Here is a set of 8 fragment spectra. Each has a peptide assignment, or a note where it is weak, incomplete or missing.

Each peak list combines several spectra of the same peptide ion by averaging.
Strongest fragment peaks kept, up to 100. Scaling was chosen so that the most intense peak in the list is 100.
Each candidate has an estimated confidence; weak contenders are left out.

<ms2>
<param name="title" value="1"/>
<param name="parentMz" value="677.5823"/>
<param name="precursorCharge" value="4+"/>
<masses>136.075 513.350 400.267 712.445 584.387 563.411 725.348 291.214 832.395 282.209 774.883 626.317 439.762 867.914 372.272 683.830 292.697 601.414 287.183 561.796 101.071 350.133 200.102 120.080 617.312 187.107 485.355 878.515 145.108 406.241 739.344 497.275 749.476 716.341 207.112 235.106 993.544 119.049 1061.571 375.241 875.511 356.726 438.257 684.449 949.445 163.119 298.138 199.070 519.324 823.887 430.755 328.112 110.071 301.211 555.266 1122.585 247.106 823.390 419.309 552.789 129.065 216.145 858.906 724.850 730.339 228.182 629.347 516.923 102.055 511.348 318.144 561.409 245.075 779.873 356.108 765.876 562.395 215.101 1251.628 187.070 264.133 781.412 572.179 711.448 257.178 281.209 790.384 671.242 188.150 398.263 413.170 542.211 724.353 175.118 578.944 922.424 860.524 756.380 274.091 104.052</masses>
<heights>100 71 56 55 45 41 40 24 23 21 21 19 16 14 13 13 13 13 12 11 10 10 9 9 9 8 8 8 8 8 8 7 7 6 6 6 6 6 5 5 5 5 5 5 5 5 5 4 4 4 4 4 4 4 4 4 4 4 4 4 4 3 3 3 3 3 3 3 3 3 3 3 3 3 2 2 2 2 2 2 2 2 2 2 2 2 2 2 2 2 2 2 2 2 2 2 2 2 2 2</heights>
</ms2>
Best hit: [iTRAQ4plex]-AALLAQYADVT[Phospho]DEEDEADK[iTRAQ4plex]K[iTRAQ4plex] (confidence 0.99)
Theoretical neutral mass: 2706.3003 Da
Cleavages seen: 16 of 19
Taxon: Mus musculus
Marked peaks: immonium Q (101.071) | immonium E (102.055) | immonium Y (136.075) | whole tag (145.108) | int. AD (187.070) | int. DV-CO (187.107) | a1 (188.150) | int. AQ (200.102) | int. YA-CO (207.112) | int. DV (215.101) | b1 (216.145) | int. YA (235.106) | int. DE (245.075) | y2++ (282.209) | b2 (287.183) | y1 (291.214) | int. YAD (350.133) | a3 (372.272) | y4++ (375.241) | b3 (400.267) | y5-H2O++ (430.755) | y5++ (439.762) | a4 (485.355) | y6++ (497.275) | b4 (513.350) | y7-H2O++ (552.789) | y7++ (561.796) | y2 (563.411) | b5 (584.387) | y8-H2O++ (617.312) | y8++ (626.317) | y9++ (683.830) | a6 (684.449) | b6 (712.445) | y10-H3PO4++ (725.348) | y4 (749.476) | y11-H3PO4++ (774.883) | y12-H3PO4++ (832.395) | y13-H3PO4++ (867.914) | b7 (875.511) | y5 (878.515) | y14-H3PO4++ (949.445) | y6 (993.544) | b9 (1061.571) | y7 (1122.585) | y8 (1251.628)

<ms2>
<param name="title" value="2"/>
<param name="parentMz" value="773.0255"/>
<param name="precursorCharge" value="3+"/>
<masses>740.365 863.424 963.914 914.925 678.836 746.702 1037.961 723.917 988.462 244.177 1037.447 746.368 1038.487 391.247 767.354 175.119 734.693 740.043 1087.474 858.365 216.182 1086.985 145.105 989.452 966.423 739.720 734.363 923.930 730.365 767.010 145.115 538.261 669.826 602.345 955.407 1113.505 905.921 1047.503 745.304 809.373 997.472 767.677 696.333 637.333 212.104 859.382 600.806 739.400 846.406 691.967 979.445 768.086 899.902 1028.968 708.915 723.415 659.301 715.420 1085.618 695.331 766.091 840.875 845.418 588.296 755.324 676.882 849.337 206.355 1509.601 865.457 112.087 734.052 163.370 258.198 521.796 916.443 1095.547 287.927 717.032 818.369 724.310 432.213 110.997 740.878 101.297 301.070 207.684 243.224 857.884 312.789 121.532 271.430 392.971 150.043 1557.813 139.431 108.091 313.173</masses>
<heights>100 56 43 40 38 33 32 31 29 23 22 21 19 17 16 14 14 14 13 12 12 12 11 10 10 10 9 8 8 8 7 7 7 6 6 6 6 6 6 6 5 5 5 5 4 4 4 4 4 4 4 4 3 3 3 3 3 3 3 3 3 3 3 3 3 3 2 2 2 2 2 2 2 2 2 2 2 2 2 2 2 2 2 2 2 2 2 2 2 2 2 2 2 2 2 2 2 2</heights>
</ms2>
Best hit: [iTRAQ4plex]-VFPNPESERSS[Phospho]PEVSFER (confidence 0.95)
Theoretical neutral mass: 2316.0545 Da
Cleavages seen: 8 of 17
Taxon: Mus musculus
Marked peaks: immonium R-NH3 (112.087) | whole tag (145.105) | y1 (175.119) | int. PN (212.104) | a1 (216.182) | b1 (244.177) | b2 (391.247) | y7++ (432.213) | y4 (538.261) | y10-H3PO4++ (588.296) | b9++ (600.806) | b4 (602.345) | y5 (637.333) | b11-H3PO4++ (678.836) | y17+++ (691.967) | y12-H3PO4++ (696.333) | prec-H3PO4+++ (740.365) | prec-H2O+++ (767.010) | prec-NH3+++ (767.354) | prec-NH3+++ iso1 (767.677) | y14-H3PO4++ (809.373) | b13++ (840.875) | y7-H2O (845.418) | y7-NH3 (846.406) | y14++ (858.365) | y7 (863.424) | y16-H3PO4++ (914.925) | y16-NH3++ (955.407) | y16++ (963.914) | y17-H3PO4++ (988.462) | y17++ (1037.447) | y17++ iso1 (1037.961)

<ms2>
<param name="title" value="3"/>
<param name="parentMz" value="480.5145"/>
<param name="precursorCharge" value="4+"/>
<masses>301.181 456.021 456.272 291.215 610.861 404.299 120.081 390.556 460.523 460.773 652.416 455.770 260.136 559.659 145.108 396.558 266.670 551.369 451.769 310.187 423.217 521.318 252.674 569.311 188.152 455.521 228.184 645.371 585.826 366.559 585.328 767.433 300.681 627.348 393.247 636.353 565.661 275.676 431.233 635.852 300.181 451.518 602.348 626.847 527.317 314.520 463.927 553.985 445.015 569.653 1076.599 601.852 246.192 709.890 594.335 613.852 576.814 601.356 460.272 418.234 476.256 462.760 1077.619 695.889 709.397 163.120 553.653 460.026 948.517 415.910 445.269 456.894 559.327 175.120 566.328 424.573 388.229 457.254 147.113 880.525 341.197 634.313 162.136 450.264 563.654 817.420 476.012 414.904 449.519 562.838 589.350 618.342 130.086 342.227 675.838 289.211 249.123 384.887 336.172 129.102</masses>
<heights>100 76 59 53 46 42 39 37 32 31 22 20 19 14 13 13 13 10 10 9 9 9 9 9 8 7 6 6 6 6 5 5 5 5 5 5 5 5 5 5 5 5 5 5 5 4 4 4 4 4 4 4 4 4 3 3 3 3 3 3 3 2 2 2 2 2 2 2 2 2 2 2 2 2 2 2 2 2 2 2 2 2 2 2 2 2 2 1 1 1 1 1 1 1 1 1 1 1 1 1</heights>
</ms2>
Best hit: [iTRAQ4plex]-DK[iTRAQ4plex]S[Phospho]PSRLDTFLK[iTRAQ4plex] (confidence 0.85); alternatively [iTRAQ4plex]-DK[iTRAQ4plex]SPS[Phospho]RLDTFLK[iTRAQ4plex] (confidence 0.15)
Too few site-determining ions to place the modification firmly.
Theoretical neutral mass: 1918.0290 Da
Cleavages seen: 9 of 11
Taxon: Mus musculus
Marked peaks, taking the likeliest candidate: immonium F (120.081) | whole tag (145.108) | int. TF (249.123) | b1 (260.136) | b2++ (266.670) | y1 (291.215) | b3-H3PO4++ (301.181) | int. PSR (341.197) | y2 (404.299) | b8+++ (423.217) | prec-H3PO4++++ (456.021) | prec-H3PO4++++ iso1 (456.272) | b9+++ (456.894) | prec-H2O++++ (476.012) | prec-NH3++++ (476.256) | y3 (551.369) | int. PSRLD (569.311) | b8-H3PO4++ (585.328) | b8-H3PO4++ iso1 (585.826) | b3-H3PO4 (601.356) | y9-H2O++ (601.852) | y9-NH3++ (602.348) | y9++ (610.861) | b8++ (634.313) | b9-H3PO4++ (635.852) | b9-H3PO4++ iso1 (636.353) | y10-H3PO4++ (645.371) | y4 (652.416) | b9-H2O++ (675.838) | b10-H3PO4++ (709.397) | y5 (767.433) | y6 (880.525)

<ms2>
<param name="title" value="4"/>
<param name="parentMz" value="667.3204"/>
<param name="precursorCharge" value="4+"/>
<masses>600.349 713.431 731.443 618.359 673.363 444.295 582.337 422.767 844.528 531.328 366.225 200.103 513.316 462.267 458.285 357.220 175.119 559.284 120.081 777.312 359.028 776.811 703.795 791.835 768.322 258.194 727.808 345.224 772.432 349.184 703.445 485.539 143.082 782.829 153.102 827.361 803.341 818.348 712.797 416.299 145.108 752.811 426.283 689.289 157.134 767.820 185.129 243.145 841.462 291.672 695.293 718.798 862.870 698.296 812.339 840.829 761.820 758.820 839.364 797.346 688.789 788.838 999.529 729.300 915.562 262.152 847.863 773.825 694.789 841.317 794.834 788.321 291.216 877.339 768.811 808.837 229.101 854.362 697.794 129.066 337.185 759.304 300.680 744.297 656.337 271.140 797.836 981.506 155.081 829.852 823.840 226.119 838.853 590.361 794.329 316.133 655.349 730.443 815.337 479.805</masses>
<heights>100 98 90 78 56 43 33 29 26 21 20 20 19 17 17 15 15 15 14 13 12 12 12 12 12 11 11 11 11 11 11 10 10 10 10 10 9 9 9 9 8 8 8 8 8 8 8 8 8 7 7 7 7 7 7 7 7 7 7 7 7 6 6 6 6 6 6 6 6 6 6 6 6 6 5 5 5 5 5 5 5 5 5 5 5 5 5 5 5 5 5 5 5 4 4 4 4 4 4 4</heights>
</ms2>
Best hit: [iTRAQ4plex]-EPDT[Phospho]PEPPPTS[Phospho]VEAALLRSVTR (confidence 0.60); alternatively [iTRAQ4plex]-EPDT[Phospho]PEPPPT[Phospho]SVEAALLRSVTR (confidence 0.25); alternatively other (confidence 0.15)
Too few site-determining ions to place the modification firmly.
Taxon: Mus musculus
Marked peaks, taking the likeliest candidate: whole tag (145.108) | y1 (175.119) | y5-H2O++ (300.680) | y3-H2O (357.220) | y6++ (366.225) | y7++ (422.767) | y8++ (458.285) | y5-H2O (600.349) | y5 (618.359) | y6-H2O (713.431) | y6 (731.443) | y7 (844.528) | y8 (915.562)

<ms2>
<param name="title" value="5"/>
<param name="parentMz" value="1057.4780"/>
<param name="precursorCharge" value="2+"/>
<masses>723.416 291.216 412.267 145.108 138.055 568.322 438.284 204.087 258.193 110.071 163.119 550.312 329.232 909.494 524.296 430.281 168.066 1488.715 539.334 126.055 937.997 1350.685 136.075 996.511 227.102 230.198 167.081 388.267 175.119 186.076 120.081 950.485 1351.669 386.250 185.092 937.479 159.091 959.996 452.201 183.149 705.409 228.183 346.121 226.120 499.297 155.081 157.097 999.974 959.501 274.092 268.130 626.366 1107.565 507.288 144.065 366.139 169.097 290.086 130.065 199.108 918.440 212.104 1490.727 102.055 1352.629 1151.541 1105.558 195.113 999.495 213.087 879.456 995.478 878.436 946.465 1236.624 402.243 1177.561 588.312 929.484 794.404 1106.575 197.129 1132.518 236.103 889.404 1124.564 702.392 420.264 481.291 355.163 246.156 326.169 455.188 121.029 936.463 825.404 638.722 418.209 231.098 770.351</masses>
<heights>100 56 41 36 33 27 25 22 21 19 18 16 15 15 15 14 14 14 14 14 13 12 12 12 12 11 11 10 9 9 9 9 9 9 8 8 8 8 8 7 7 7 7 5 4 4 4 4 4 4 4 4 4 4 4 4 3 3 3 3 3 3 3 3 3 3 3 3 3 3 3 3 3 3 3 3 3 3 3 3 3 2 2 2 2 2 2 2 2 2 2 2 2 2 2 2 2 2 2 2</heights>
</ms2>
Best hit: [iTRAQ4plex]-LATS[Phospho]S[Phospho]PEQSWPSTFK[iTRAQ4plex] (confidence 0.85); alternatively [iTRAQ4plex]-LAT[Phospho]SS[Phospho]PEQSWPSTFK[iTRAQ4plex] (confidence 0.15)
Too few site-determining ions to place the modification firmly.
Theoretical neutral mass: 2112.9414 Da
Cleavages seen: 11 of 14
Taxon: Mus musculus
Marked peaks, taking the likeliest candidate: immonium E (102.055) | immonium F (120.081) | whole tag (145.108) | int. PS-CO (157.097) | immonium W (159.091) | int. PS-H2O (167.081) | int. PS (185.092) | int. PE-CO (199.108) | int. PE (227.102) | a1 (230.198) | b1 (258.193) | y1 (291.216) | b2 (329.232) | int. PEQ (355.163) | b3-H2O (412.267) | b3 (430.281) | y2 (438.284) | b4-H3PO4 (499.297) | y3 (539.334) | y4 (626.366) | y5-H2O (705.409) | y5 (723.416) | y6 (909.494) | y7 (996.511) | y8-H2O (1106.575) | y8-NH3 (1107.565) | y9-NH3 (1236.624) | y10 (1350.685) | y10 iso1 (1351.669)

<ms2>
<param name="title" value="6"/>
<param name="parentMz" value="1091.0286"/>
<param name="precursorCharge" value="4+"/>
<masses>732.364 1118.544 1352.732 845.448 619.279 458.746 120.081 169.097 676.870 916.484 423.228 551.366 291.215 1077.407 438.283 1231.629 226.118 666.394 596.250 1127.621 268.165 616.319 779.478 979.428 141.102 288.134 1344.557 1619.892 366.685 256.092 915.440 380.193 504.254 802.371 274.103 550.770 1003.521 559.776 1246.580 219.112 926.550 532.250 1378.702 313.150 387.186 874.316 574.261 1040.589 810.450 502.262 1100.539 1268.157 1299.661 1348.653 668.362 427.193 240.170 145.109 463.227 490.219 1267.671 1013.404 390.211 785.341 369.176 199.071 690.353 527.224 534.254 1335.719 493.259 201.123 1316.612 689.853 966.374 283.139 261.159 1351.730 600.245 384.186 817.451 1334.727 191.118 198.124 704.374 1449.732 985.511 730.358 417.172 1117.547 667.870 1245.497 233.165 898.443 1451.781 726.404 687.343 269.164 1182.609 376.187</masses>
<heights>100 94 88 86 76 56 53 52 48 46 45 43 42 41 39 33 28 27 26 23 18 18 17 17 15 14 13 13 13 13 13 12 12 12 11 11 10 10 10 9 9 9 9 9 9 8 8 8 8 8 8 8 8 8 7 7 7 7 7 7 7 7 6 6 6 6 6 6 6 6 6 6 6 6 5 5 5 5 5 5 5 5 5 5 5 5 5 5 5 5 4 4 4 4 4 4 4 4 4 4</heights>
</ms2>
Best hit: [iTRAQ4plex]-SSANDLLASDIFASEPPGQM[Oxidation]S[Phospho]PTGQPAVPQSNFLDLFK[iTRAQ4plex] (confidence 0.75); alternatively [iTRAQ4plex]-SSANDLLASDIFAS[Phospho]EPPGQM[Oxidation]SPTGQPAVPQSNFLDLFK[iTRAQ4plex] (confidence 0.15); alternatively [iTRAQ4plex]-SSANDLLASDIFASEPPGQM[Oxidation]SPT[Phospho]GQPAVPQSNFLDLFK[iTRAQ4plex] (confidence 0.05)
Too few site-determining ions to place the modification firmly.
Taxon: Mus musculus
Marked peaks, taking the likeliest candidate: immonium F (120.081) | int. PA-CO (141.102) | whole tag (145.109) | int. PA (169.097) | int. FA-CO (191.118) | int. QP-CO (198.124) | int. FA (219.112) | int. QP (226.118) | int. IF-CO (233.165) | int. ASD-H2O (256.092) | int. IF (261.159) | int. PAV (268.165) | int. PAV iso1 (269.164) | int. ASD (274.103) | int. PGQ (283.139) | y1 (291.215) | int. PQS (313.150) | int. DIF (376.187) | int. PPGQ (380.193) | int. PTGQ (384.186) | int. LASD (387.186) | b3 (390.211) | int. PQSN (427.193) | y2 (438.283) | b4 (504.254) | int. PPGQM[Oxidation] (527.224) | y3 (551.366) | int. PQSNF (574.261) | b5 (619.279) | y4 (666.394) | y10-H2O++ (667.870) | y10-NH3++ (668.362) | y10++ (676.870) | int. PQSNFL (687.343) | a6 (704.374) | y11++ (726.404) | b6 (732.364) | y5 (779.478) | y13++ (810.450) | a7 (817.451) | b7 (845.448) | b8 (916.484) | y6 (926.550) | b9-H2O (985.511) | b9 (1003.521) | y7 (1040.589) | b10-H2O (1100.539) | b10 (1118.544) | y8 (1127.621) | b11 (1231.629) | y23-H3PO4++ (1299.661) | y10-H2O (1334.727) | y10-H2O iso1 (1335.719) | y23++ (1348.653) | y10 (1352.732) | b12 (1378.702) | b13 (1449.732) | y13 (1619.892)

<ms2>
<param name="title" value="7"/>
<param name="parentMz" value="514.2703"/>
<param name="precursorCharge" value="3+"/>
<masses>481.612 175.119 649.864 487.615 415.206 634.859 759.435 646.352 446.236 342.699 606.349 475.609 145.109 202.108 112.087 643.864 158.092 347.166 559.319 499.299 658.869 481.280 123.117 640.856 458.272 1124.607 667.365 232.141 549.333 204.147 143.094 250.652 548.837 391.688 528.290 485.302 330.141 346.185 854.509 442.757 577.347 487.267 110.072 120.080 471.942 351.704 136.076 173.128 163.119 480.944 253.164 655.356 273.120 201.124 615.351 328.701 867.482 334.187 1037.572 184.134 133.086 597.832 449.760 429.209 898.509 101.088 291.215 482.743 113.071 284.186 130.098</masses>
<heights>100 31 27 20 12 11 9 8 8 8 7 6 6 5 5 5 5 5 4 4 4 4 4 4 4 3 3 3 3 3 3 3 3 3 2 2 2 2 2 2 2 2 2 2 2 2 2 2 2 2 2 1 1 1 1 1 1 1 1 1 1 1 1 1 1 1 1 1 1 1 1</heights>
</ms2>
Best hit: [iTRAQ4plex]-SNS[Phospho]LRLSLVGDR (confidence 0.99)
Theoretical neutral mass: 1539.7892 Da
Cleavages seen: 9 of 11
Marked peaks: immonium R-NH3 (112.087) | whole tag (145.109) | y1-NH3 (158.092) | int. LS-CO (173.128) | y1 (175.119) | int. LS (201.124) | a1 (204.147) | b1 (232.141) | y2-NH3 (273.120) | y3-NH3 (330.141) | b5-H3PO4++ (342.699) | b2 (346.185) | y3 (347.166) | b5++ (391.688) | b3-H3PO4 (415.206) | y4-NH3 (429.209) | b7-H3PO4++ (442.757) | y4 (446.236) | y8-NH3++ (449.760) | y8++ (458.272) | prec-H3PO4+++ (481.612) | b7-H2O++ (482.743) | b8-H3PO4++ (499.299) | b4-H3PO4 (528.290) | b9-H3PO4++ (548.837) | b9-H3PO4++ iso1 (549.333) | y5 (559.319) | b10-H3PO4++ (577.347) | y11-H3PO4++ (606.349) | b11-H3PO4++ (634.859) | y6 (646.352) | y7 (759.435) | y8-NH3 (898.509)

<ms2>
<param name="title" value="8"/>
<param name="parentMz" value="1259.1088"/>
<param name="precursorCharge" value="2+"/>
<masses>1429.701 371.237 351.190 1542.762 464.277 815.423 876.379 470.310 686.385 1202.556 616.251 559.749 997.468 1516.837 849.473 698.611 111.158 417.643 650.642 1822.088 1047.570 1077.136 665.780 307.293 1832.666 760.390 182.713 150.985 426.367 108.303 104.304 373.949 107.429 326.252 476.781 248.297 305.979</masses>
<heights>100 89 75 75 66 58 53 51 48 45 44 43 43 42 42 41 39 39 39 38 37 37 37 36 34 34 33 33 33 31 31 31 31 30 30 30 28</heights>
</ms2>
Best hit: [iTRAQ4plex]-HS[Phospho]LGQEVIGIGGSQDESEVPVR (confidence 0.99)
Theoretical neutral mass: 2516.2030 Da
Cleavages seen: 8 of 21
Taxon: Mus musculus
Marked peaks: b2-H3PO4 (351.190) | y3 (371.237) | b3-H3PO4 (464.277) | y4 (470.310) | y6 (686.385) | y7 (815.423) | b6 (876.379) | b9-H3PO4 (1047.570) | y11 (1202.556) | y14 (1429.701) | y15 (1542.762)

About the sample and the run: Biological source: Mus musculus. Method used for fragmentation: HCD.